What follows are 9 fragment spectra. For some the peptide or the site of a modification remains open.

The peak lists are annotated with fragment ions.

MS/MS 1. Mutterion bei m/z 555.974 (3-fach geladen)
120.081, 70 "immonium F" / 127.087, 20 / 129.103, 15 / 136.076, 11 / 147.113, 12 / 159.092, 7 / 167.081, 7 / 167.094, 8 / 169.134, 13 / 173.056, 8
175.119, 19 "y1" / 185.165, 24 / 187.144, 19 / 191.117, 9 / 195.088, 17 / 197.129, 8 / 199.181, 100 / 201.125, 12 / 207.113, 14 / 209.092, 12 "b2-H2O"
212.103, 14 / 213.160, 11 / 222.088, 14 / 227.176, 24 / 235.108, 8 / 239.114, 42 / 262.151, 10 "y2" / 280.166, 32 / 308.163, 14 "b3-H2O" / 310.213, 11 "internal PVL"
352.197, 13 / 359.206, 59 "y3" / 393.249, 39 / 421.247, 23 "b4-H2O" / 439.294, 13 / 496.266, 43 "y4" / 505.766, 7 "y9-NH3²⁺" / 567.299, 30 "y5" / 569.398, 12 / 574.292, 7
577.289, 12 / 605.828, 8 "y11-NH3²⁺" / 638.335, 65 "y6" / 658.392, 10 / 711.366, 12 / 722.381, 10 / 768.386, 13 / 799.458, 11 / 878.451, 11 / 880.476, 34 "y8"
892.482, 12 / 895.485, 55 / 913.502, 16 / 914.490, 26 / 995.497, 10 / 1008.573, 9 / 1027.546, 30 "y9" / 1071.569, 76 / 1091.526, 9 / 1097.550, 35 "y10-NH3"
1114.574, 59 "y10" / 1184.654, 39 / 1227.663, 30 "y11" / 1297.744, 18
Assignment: EPVLLSFAK[+43.0058]AAHPSR [very likely]
Calculated mass: 1664.8998 Da | Share of listed intensity explained: 39% | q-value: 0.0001 | Species: Pseudomonas aeruginosa

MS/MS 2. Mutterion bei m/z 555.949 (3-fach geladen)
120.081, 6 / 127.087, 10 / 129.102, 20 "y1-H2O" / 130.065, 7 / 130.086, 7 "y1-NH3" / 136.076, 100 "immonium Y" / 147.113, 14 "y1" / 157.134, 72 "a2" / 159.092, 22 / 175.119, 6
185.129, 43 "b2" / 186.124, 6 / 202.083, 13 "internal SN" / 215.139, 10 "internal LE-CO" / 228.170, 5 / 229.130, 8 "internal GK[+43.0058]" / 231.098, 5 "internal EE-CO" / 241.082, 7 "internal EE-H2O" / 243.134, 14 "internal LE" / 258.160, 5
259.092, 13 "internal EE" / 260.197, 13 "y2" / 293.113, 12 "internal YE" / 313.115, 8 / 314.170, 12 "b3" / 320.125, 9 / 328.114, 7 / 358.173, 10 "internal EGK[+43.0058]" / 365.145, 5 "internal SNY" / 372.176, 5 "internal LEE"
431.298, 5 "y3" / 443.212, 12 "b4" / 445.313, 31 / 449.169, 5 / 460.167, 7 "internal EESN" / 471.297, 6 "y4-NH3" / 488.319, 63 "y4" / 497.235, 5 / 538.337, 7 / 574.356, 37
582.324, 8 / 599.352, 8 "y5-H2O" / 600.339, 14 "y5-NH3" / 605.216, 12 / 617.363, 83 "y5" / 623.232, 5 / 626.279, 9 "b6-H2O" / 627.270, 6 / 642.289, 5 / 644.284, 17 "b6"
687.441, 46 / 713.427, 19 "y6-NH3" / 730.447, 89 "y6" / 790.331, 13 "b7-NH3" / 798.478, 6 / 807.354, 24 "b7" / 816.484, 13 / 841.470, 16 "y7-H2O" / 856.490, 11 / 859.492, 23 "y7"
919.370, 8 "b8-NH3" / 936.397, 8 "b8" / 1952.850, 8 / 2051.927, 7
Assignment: ALEESNYELEGK[+43.0058]IK [very likely]
Calculated mass: 1664.8257 Da | Share of listed intensity explained: 73% | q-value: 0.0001 | Species: Homo sapiens

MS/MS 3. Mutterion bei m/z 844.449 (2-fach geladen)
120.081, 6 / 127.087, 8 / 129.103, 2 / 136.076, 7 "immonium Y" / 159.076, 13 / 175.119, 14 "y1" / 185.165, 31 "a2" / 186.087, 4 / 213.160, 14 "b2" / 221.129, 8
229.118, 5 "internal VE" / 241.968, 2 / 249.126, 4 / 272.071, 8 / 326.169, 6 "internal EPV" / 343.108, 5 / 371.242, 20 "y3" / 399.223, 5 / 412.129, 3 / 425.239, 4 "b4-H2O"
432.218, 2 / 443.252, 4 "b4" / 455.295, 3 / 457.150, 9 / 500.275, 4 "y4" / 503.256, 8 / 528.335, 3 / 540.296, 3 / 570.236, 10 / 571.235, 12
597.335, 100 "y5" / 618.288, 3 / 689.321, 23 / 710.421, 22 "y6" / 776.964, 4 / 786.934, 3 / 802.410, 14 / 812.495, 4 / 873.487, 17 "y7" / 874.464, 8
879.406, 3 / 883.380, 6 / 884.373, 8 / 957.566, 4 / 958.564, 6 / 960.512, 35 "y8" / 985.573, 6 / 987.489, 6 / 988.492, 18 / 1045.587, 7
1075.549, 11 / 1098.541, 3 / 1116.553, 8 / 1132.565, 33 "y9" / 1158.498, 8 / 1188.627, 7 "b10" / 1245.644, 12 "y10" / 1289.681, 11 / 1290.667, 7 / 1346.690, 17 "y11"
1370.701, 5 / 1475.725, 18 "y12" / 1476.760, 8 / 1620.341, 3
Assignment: LVETLD[+57.0215]SYIPEPVR [likely]

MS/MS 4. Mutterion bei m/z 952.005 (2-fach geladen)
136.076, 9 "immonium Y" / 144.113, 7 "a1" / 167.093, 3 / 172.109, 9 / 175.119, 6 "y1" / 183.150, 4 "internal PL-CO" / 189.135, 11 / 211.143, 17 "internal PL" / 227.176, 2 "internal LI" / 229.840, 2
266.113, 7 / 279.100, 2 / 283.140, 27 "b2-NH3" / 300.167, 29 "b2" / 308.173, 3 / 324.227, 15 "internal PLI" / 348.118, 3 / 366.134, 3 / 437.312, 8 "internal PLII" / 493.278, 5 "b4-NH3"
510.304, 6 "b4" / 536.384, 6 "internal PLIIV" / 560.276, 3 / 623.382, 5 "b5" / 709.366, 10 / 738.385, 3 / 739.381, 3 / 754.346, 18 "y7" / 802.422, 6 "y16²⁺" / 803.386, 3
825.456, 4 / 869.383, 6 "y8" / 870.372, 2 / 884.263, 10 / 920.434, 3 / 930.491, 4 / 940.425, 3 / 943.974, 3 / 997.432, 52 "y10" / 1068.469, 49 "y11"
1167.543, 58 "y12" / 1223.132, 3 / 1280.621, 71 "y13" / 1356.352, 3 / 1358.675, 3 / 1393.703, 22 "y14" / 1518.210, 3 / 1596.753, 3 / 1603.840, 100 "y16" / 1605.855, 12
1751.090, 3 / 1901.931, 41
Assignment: K[+43.0058]QPLIIVAGADYGQGSSR [very likely]
Calculated mass: 1901.9959 Da | Share of listed intensity explained: 77%

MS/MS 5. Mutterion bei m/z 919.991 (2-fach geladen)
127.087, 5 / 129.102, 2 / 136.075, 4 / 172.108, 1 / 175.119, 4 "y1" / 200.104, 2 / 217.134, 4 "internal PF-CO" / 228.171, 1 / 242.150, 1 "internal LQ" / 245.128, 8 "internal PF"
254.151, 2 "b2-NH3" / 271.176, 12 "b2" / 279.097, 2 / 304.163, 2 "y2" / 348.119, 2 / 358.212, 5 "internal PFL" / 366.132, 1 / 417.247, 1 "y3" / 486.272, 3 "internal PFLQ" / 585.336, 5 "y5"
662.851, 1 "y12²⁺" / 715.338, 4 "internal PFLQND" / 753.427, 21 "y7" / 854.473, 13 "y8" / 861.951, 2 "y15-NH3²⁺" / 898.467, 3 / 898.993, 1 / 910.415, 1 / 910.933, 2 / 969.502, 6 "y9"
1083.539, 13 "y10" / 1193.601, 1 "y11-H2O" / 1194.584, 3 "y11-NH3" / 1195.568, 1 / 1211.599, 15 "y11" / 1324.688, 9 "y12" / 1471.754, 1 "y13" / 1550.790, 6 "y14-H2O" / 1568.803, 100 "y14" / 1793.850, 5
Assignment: VK[+43.0058]PFLQNDTPAPAIER [very likely]
Calculated mass: 1837.9686 Da | Share of listed intensity explained: 88%

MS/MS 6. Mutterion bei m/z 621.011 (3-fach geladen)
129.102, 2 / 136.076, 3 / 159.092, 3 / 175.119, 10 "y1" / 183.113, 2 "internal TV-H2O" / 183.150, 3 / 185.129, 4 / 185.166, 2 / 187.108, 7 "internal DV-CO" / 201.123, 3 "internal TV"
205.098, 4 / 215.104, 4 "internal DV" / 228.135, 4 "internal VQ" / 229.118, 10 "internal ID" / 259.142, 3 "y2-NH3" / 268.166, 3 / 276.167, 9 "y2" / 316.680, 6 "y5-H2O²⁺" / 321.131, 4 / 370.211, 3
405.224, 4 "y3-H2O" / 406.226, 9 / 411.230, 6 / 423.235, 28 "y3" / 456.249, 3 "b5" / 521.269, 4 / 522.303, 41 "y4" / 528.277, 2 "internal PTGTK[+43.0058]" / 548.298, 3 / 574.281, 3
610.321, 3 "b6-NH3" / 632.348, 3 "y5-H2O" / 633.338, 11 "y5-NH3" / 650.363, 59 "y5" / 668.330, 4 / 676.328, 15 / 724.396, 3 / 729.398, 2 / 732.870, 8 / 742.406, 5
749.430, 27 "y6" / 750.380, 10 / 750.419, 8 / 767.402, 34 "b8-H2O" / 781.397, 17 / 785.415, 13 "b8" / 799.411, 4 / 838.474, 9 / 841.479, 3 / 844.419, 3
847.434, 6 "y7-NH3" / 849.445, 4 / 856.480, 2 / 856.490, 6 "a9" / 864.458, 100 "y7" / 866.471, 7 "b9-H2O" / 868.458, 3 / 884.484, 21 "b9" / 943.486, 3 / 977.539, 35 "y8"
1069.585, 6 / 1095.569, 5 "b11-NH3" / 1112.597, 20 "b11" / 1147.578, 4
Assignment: VPTGTK[+43.0058]GTVIDVQVFTR [likely]; else [+43.0058]-VPTGTKGTVIDVQVFTR [long shot]
The fragments leave the site open.
Species: Pseudomonas aeruginosa

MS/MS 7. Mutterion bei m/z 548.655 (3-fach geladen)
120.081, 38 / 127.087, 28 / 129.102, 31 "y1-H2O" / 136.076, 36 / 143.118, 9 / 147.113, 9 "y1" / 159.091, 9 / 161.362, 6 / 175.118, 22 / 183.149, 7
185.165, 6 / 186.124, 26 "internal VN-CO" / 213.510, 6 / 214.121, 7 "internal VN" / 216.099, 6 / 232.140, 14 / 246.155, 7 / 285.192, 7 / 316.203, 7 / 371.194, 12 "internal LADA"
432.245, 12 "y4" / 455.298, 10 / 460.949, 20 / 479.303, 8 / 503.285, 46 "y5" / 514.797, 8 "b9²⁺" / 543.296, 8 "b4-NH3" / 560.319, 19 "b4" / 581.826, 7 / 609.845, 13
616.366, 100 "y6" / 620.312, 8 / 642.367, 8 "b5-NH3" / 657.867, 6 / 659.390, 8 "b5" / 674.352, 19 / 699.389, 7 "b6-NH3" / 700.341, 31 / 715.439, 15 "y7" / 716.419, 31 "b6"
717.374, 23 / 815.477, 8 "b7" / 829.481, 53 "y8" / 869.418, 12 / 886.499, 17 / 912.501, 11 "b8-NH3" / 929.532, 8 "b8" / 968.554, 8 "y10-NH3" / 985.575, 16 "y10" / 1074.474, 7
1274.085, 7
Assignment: KK[+43.0058]M[+15.9949]LVGVNVLADAVK [likely]; else K[+43.0058]KM[+15.9949]LVGVNVLADAVK [long shot]
The fragments leave the site open.
Species: Pseudomonas aeruginosa

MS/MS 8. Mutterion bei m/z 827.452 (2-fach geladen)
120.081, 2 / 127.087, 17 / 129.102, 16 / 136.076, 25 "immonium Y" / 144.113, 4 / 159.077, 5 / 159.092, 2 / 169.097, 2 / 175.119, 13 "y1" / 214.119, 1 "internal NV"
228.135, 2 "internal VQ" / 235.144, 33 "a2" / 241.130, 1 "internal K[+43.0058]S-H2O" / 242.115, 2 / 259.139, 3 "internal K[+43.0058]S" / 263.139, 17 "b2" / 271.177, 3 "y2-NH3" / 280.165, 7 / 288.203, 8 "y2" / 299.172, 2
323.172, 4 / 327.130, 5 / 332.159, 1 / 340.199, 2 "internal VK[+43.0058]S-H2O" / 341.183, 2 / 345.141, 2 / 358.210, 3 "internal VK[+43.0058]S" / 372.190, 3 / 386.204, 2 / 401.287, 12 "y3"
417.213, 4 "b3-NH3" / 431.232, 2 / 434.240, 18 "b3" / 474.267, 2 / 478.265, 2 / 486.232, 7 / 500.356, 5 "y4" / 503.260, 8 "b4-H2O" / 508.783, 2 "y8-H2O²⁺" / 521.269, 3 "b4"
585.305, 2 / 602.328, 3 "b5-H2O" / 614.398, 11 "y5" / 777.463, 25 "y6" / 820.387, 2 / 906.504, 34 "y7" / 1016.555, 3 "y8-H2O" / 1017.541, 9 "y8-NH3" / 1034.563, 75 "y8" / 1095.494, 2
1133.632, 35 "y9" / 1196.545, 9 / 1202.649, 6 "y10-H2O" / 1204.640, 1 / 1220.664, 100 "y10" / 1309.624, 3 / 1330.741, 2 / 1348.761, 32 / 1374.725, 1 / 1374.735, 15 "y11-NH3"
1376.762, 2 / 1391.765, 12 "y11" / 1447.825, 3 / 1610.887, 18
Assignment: YVK[+43.0058]SVQEYNVLLR [very likely]
Calculated mass: 1652.8886 Da | Share of listed intensity explained: 75%

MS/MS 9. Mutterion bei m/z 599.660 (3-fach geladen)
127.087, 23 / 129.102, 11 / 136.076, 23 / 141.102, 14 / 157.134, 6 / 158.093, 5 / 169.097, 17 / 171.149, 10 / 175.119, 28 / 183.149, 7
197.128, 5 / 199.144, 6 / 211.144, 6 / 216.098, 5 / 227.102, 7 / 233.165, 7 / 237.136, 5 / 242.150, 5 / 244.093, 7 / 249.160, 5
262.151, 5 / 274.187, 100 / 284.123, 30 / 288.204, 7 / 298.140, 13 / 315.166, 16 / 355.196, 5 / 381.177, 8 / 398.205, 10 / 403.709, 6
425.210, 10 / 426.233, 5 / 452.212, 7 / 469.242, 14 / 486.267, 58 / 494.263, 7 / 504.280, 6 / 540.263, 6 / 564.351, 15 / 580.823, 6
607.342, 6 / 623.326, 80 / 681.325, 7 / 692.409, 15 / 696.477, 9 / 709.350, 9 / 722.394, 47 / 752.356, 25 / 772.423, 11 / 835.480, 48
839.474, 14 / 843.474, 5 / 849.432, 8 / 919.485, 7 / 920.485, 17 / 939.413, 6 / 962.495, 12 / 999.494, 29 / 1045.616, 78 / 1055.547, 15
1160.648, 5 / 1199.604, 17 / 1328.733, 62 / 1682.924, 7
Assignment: unassigned

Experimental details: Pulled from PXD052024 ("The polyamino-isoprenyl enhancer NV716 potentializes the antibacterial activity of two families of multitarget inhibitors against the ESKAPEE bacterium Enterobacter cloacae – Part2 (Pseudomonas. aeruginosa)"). The sample was taken from Pseudomonas aeruginosa BWHPSA046. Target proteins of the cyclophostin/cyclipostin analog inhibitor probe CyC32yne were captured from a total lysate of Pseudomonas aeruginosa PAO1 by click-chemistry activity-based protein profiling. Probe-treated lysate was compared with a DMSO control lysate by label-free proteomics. The sample was digested using trypsin. Note that the instrument was Q Exactive Plus. Where isotope peaks gave a fragment's charge, it was converted to its singly charged m/z.